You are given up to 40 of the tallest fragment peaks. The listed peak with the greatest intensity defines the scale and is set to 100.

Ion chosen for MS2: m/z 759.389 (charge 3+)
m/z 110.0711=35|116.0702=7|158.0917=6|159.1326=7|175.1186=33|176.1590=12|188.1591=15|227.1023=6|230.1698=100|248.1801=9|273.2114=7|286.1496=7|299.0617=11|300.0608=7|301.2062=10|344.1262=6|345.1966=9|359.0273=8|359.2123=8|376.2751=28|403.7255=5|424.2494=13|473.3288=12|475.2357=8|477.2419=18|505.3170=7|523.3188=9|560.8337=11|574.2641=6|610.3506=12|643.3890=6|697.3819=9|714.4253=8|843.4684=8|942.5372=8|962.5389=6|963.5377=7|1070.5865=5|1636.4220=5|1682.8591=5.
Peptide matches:
1. [TMT6plex]-GHVSSHDEQQVEAGAVQLR - secure
Modifications: a TMT 6/10/11-plex tag on the N-terminus
Calculated monoisotopic mass: 2275.1508 Da
Precursor neutral mass: 2275.145 Da
Order not shown by the fragments: G1-H2, H6-D7, E8-Q9, G14-L18
Peak identities: 110.07: imm. H, 158.09: y1-NH3, 175.12: y1, 230.17: whole tag, 424.25: b2, 475.24: b7++, 523.32: b3, 610.35: b4, 643.39: y6, 697.38: b5, 714.43: y7, 843.47: y8, 942.54: y9, 1070.59: y10

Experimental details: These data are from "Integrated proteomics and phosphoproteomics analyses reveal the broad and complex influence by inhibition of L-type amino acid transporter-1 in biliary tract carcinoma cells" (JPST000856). Sample: Homo sapiens. Experimental condition: strain: KKU-213; material: biliary tract cancer cells; extract: whole proteome. The sample was digested using trypsin. The peptides were measured on Q Exactive.